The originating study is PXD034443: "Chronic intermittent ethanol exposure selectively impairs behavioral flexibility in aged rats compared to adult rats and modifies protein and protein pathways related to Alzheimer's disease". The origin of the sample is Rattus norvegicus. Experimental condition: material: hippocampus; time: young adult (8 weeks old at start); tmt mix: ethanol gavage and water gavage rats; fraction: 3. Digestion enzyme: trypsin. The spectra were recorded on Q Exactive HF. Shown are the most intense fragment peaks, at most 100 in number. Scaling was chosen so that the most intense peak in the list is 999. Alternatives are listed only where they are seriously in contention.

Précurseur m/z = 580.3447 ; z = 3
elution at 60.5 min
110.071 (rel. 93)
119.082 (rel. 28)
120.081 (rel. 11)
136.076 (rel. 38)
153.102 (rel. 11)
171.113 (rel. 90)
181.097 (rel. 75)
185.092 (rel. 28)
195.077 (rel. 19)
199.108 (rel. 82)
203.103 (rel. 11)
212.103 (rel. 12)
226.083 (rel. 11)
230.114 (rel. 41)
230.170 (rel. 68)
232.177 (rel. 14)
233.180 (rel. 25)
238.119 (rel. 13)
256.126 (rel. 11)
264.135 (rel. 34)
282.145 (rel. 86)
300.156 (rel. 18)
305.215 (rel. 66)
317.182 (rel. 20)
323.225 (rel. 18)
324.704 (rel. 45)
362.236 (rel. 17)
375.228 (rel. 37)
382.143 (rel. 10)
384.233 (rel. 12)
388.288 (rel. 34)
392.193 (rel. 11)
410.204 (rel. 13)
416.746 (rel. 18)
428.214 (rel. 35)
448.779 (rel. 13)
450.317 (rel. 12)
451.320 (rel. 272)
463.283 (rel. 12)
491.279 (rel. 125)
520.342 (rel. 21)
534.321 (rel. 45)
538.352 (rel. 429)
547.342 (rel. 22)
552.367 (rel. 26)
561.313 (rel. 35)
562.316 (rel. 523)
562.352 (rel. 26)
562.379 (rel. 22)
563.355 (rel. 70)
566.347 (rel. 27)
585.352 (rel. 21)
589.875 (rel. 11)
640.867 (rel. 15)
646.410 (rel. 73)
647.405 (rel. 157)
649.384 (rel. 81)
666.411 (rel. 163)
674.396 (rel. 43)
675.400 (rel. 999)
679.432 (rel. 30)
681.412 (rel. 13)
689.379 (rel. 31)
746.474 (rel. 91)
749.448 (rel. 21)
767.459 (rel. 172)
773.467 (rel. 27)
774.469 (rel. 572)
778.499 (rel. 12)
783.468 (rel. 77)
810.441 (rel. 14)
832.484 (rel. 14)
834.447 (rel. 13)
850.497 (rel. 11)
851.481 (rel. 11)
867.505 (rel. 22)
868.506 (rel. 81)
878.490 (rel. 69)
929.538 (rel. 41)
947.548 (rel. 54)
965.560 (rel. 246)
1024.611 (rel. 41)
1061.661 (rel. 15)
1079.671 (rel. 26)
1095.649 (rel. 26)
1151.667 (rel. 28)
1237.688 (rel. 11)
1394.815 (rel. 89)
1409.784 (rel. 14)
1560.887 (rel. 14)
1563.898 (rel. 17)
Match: [TMTpro]-GEALVPTTQSK[TMTpro]
How sure: 99%
Not ruled out: none in contention
PTMs: a TMTpro tag on the N-terminus and a TMTpro tag on K11
Mass error: +0.0 ppm
Backbone bonds with an ion: 10 of 10
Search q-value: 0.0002
Order not fixed by the main ion series: none
Explained peaks:
- 171.113: int. PT-CO
- 181.097: int. PT-H2O
- 185.092: int. TT-H2O
- 199.108: int. PT
- 203.103: int. TT
- 212.103: int. TQ-H2O
- 230.114: int. TQ
- 282.145: int. PTT-H2O
- 300.156: int. PTT
- 305.215: cleaved tag
- 324.704: y(3)-H2O++
- 362.236: b(1)
- 375.228: y(4)-H2O++
- 384.233: y(4)++
- 428.214: int. PTTQ
- 451.320: y(1)
- 463.283: a(2)
- 491.279: b(2)
- 520.342: y(2)-H2O
- 534.321: a(3)
- 538.352: y(2)
- 562.316: b(3)
- 647.405: a(4)
- 649.384: y(3)-NH3
- 666.411: y(3)
- 675.400: b(4)
- 746.474: a(5)
- 749.448: y(4)-H2O
- 767.459: y(4)
- 774.469: b(5)
- 850.497: y(5)-H2O
- 851.481: y(5)-NH3
- 868.506: y(5)
- 947.548: y(6)-H2O
- 965.560: y(6)